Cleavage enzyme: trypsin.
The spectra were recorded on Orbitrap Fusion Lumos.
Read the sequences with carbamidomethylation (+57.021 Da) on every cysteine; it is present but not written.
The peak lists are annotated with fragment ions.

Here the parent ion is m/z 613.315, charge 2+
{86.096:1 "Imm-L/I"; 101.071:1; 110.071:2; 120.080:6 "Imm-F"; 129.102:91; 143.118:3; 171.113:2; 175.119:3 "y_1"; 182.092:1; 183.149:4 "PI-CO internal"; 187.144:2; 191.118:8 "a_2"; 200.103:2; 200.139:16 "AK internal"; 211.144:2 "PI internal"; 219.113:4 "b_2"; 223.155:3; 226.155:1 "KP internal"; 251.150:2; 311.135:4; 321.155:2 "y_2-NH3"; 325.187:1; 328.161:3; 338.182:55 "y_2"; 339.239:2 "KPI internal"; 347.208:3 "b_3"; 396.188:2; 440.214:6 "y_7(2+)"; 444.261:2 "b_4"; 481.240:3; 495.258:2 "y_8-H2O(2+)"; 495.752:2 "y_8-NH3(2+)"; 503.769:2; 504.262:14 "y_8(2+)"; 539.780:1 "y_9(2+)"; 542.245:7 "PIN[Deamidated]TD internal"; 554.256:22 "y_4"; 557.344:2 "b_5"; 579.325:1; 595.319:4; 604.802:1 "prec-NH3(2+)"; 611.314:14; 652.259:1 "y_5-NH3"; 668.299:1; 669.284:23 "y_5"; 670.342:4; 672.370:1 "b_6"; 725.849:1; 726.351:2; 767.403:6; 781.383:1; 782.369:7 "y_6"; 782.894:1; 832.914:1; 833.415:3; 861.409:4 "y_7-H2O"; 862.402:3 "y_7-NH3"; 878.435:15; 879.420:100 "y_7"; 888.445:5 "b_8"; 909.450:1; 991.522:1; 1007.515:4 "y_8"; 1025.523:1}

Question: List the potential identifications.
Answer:
  FAKPIN[Deamidated]TDYR (confidence 99%)